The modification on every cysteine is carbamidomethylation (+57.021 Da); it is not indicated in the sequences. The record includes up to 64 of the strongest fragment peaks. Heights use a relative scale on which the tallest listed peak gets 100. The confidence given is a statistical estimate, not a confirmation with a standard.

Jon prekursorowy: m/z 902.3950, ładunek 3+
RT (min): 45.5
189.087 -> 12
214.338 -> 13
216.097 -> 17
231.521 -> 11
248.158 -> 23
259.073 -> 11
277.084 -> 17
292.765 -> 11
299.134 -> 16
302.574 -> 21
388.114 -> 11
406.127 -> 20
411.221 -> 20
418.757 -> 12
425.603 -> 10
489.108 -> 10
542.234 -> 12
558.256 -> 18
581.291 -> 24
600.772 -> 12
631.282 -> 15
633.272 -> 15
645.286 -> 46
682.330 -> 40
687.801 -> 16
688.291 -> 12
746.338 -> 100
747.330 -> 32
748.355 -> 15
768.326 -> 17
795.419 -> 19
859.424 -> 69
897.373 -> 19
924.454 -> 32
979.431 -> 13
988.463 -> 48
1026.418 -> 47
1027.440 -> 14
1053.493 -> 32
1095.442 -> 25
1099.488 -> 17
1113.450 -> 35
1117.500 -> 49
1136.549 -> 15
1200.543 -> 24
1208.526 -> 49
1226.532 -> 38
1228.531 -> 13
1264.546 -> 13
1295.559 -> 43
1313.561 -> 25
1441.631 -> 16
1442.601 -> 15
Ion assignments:
| m/z | ion |
|---|---|
| 248.16 | y2+ +TK |
| 411.22 | y3+ +Y |
| 558.26 | y4+ +M(ox) |
| 645.29 | y5+ +S |
| 746.34 | y6+ +T |
| 859.42 | y7+ +I |
| 988.46 | y8+ +E |
| 1117.50 | y9+ +E |
| 1264.55 | y10+ +M(ox) |
| 189.09 | b2+ +ST |
| 631.28 | b6+ |
| 768.33 | b7+ +H |
| 897.37 | b8+ +E |
| 1026.42 | b9+ +E |
| 1113.45 | b10+ +S |
| 1226.53 | b11+ +L |
| 1313.56 | b12+ +S |
| 1441.63 | b13+ +Q |
| 581.29 | y5-CH4SO+ |
| 795.42 | y7-CH4SO+ |
| 1099.49 | y9-H2O+ |
| 1200.54 | y10-CH4SO+ |
| 687.80 | y11-H2O++ |
| 688.29 | y11-NH3++ |
| 299.13 | b3-H2O+ |
| 542.23 | b5-H2O+ |
| 1095.44 | b10-H2O+ |
| 1208.53 | b11-H2O+ |
| 1295.56 | b12-H2O+ |
| 216.10 | int. SQ |
| 259.07 | int. M(ox)E-H2O |
| 277.08 | int. M(ox)E |
| 388.11 | int. M(ox)EE-H2O |
| 406.13 | int. M(ox)EE |
Peptide matches:
1. STQGWAHEESLSQM(ox)EEITSM(ox)YTK (firm, 99%)
Mods: oxidation on M14 and oxidation on M20
Calculated monoisotopic mass: 2704.1633 Da
Error: -0.0 ppm
Intensity explained: 74%
Cleavages seen: 17 of 22
Protein's organism: Aspergillus brasiliensis

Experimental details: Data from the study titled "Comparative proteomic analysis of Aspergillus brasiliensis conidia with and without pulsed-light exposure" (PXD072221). Derived from Aspergillus brasiliensis CBS 101740. Sample conditions: strain: CBS 101740; material: conidia; treatment: pulsed light; dose: 1.24 J/cm2. Peptides were generated by digestion with trypsin. Spectra from Q Exactive HF.